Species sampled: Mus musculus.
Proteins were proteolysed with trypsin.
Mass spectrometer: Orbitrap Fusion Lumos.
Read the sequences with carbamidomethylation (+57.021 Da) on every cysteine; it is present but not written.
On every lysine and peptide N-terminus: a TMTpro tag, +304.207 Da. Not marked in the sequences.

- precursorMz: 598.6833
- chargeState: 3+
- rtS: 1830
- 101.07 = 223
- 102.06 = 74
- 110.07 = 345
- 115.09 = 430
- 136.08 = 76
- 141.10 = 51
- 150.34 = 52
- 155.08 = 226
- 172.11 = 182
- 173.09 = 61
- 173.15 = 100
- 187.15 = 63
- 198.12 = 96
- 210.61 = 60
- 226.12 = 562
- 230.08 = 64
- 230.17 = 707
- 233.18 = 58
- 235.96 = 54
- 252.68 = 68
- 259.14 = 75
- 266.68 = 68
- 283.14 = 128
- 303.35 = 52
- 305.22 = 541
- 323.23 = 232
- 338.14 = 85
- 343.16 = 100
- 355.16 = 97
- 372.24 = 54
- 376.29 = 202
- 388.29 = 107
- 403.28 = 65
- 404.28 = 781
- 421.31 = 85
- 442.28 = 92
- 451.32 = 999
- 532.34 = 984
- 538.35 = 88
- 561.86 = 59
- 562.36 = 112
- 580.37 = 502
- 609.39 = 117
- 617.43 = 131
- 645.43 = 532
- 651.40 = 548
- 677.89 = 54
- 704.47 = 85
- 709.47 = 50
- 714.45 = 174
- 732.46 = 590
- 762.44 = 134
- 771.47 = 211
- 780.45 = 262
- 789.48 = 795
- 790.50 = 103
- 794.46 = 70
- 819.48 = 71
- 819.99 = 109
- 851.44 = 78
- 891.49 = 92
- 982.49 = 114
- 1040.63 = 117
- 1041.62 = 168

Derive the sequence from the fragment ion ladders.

The uncharged mass of the precursor at m/z 598.6833 (3+) is 1793.028 Da.

y series, C-terminal residue first, counted from water plus a proton (19.018):
y1 451.32: +432.30 = K(+304.21)
y2 580.37: +129.05 = E
y3 651.40: +71.03 = A
y4 780.45: +129.05 = E
The gap from the last y ion to the whole peptide (MH+) is 1013.59, which corresponds to a gap (residues unknown)

The b ions, taken from the N-terminus, build up from a proton (1.007):
b1 404.28: +403.27 = V with the terminal +304.21
b2 532.34: +128.06 = Q
b3 645.43: +113.09 = L/I
b4 732.46: +87.03 = S
b5 789.48: +57.02 = G

Between the cleavages of b 789.48 and y 780.45, by the precursor mass: 225.11 = a mass that would fit P + Q

The steps fix VQLSG<gap 225.11>EAEK, where a mass stands for residues that they leave open. L = Leu or Ile.

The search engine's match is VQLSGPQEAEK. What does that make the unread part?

Gap 225.11 -> PQ (225.111)
The peptide's calculated mass is 1793.018 Da.

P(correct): 0.99
Identified fragments: y1 (451.32); b2 (532.34); b5 (789.48); b1 (404.28); b4 (732.46); int. PQ (226.12); y3 (651.40); whole tag (305.22); b3 (645.43); y2 (580.37); y4 (780.45); int. GP (155.08); Imm-Q (101.07); b5-H2O (771.47); a1 (376.29); b4-H2O (714.45); y4-H2O (762.44); a3 (617.43); int. GPQ (283.14); y2-H2O (562.36); int. PQE (355.16); int. PQ-CO (198.12); Imm-E (102.06)